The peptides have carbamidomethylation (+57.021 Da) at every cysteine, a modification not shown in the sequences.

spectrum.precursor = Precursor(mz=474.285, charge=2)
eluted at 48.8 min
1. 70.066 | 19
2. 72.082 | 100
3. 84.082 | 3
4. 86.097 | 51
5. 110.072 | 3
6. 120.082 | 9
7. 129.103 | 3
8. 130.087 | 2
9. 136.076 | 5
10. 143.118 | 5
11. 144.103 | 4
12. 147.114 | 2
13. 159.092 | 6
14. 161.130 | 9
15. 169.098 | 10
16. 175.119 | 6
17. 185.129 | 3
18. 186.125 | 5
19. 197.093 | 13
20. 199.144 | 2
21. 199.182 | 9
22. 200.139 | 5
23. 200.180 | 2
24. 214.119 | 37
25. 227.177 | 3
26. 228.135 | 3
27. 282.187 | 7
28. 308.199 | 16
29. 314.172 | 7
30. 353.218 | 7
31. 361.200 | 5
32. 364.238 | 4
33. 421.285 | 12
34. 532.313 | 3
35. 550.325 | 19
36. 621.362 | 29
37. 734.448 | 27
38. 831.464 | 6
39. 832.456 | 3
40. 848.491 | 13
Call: no reliable match
Measured neutral mass: 946.555 Da

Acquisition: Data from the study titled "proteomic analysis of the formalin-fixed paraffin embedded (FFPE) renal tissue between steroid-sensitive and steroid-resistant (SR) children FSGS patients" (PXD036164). This sample is of Homo sapiens origin. Conditions of this sample: material: kidney biopsy, formalin-fixed paraffin-embedded; clinical group: focal segmental glomerulosclerosis (children). The digestion used trypsin. Instrument: Q Exactive HF, HCD.